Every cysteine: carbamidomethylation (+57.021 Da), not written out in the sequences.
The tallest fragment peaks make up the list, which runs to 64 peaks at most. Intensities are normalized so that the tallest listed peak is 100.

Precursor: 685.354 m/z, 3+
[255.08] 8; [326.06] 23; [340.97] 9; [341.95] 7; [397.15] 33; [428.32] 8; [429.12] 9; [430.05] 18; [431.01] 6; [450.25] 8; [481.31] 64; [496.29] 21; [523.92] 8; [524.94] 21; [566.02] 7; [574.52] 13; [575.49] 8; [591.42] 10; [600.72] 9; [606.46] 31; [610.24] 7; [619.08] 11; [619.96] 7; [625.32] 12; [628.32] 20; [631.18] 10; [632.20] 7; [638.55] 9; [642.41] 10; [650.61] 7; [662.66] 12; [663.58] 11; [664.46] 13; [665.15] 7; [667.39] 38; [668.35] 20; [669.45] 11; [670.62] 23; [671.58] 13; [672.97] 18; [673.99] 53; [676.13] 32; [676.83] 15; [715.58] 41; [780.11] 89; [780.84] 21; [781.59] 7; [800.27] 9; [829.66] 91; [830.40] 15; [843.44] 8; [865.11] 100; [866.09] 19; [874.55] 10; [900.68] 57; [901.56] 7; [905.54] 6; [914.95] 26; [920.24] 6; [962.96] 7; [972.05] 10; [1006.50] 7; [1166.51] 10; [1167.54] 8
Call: (+27.99)-LLAAVEAFYSPPSHDRPR
Match confidence: fairly high
PTMs: formylation on the N-terminus
Monoisotopic mass: 2053.0381 Da
Intensity explained: 51%
Bond coverage: 10 of 17
From protein: Calcium homeostasis endoplasmic reticulum protein (CHERP, Q8IWX8)
Residues: 686-703
Organism: Homo sapiens
Order not shown by the fragments: A7-F8, P11-D15, R16-R18
Annotated peaks: 865.11 is y15 2+, 829.66 is y14 2+, 780.11 is y13 2+, 481.31 is y8 2+, 900.68 is y16 2+, 715.58 is y12 2+, 397.15 is b4, 606.46 is y10 2+, 326.06 is b3, 524.94 is y9 2+, 496.29 is b5, 625.32 is b6, 638.55 is y17 3+, 600.72 is y16 3+, 255.08 is b2, 428.32 is y3, 843.44 is b8, 1006.50 is b9

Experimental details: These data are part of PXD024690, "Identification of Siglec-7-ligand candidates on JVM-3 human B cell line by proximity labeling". The sample derives from Homo sapiens. Sample details: strain: JVM-3; material: cells; treatment: Siglec-7(R124A)-Fc binding-deficient control bait; extract: streptavidin pull-down of proximity-biotinylated proteins. Digested with trypsin. Instrument = LTQ Orbitrap Elite; fragmentation = CID. Fragments were measured at unit resolution, so match them within 0.5 m/z.